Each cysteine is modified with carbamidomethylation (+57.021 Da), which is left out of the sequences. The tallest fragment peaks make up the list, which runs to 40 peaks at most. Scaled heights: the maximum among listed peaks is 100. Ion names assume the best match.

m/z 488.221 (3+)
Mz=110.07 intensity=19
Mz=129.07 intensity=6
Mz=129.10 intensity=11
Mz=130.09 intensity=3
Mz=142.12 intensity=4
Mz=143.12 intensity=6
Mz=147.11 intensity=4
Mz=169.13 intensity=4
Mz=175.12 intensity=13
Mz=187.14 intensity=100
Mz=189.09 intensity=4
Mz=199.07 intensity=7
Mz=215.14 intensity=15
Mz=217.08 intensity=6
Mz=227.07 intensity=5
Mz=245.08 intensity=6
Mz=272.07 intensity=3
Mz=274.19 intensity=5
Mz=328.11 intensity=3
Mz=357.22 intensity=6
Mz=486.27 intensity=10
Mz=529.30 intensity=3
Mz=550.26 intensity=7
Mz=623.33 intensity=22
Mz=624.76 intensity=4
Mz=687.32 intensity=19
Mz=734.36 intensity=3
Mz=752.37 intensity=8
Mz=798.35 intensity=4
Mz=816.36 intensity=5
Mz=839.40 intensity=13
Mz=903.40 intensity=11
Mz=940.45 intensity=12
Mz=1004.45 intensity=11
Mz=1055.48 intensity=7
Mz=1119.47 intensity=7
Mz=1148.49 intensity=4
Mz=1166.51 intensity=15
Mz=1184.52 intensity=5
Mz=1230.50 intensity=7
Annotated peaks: a2 = 187.14, y5-CH4SO = 623.33, y5 = 687.32, imm. H = 110.07, b2 = 215.14, y7-CH4SO = 839.40, y1 = 175.12, y8-CH4SO = 940.45, y7 = 903.40, y8 = 1004.45, y4-CH4SO = 486.27, y6-CH4SO = 752.37, y9 = 1119.47, y4 = 550.26, y9-CH4SO = 1055.48, y10-H2O = 1230.50, int. DT-H2O = 199.07, int. ED = 245.08, y3-CH4SO = 357.22, int. DT = 217.08, y10-CH4SO = 1184.52, int. ED-H2O = 227.07, y6 = 816.36, y2 = 274.19, int. TS = 189.09, y6-H2O = 798.35, y10(2+) = 624.76
Proposed sequence: TLEDTSEHEM[+15.9949]VR
ID confidence: secure
Cleavages seen: 9 of 11 | Order not fixed by the main ion series: T1-L2, E9-M10

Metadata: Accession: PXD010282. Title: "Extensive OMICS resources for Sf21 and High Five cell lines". Species listed for the study: Spodoptera frugiperda and Trichoplusia ni. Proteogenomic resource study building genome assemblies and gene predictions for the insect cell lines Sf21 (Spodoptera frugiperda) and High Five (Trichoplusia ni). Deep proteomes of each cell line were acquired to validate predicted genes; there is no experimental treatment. Sample conditions: strain: Sf21; material: cells; extract: tryptic peptides, high pH reversed-phase prefractionated; method: MaxQuant Andromeda peak list, HCD FTMS. The protease here was trypsin. Processing: isotope clusters collapsed and converted to charge 1; other peaks left as measured.